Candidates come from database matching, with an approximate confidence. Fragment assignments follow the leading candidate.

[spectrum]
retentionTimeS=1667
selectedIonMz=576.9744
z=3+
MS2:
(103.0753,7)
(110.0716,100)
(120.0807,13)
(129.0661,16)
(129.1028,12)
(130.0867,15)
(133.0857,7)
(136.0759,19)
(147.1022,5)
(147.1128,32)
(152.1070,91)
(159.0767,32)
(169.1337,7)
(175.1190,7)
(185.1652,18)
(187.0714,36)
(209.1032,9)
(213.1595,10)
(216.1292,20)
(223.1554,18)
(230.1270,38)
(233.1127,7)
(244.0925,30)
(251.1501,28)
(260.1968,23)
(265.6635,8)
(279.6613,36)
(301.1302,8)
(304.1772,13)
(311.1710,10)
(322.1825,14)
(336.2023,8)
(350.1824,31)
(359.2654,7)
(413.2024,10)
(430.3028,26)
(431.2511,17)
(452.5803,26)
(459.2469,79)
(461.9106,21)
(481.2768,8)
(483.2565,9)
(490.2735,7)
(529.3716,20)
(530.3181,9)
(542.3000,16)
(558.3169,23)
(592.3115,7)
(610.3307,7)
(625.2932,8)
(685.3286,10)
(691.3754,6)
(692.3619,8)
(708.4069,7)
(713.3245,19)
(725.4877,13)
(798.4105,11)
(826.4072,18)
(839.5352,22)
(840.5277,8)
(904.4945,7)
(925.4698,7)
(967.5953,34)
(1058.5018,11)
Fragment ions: 233.1127 y2, 483.2565 y4, 251.1501 b2, 459.2469 b4, 230.1270 b4(2+), 558.3169 b5, 279.6613 b5(2+), 336.2023 b6(2+), 542.3000 b9(2+), 692.3619 b11(2+), 304.1772 b3-18, 223.1554 a2, 431.2511 a4, 530.3181 a5, 413.2024 SEK(+68.03) internal, 610.3307 K(+68.03)YHL internal, 110.0716 imm H, 136.0759 imm Y
Assignment: HLAHVLSEK(+68.03)YHLVD - 99%
Calculated monoisotopic mass: 1727.8995 Da; Error: +1.1 ppm; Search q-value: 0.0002; Order not fixed by the main ion series: H1-L2, A3-H4, S7-K9, V13-D14

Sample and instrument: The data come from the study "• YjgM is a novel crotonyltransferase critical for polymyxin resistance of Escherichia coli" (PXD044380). The sample material stems from Escherichia coli. Conditions of this sample: material: whole-cell protein; genotype: wild type; extract: crotonyl-lysine peptide enrichment. Digestion protease: trypsin. Instrument: Q Exactive (fragmentation by HCD).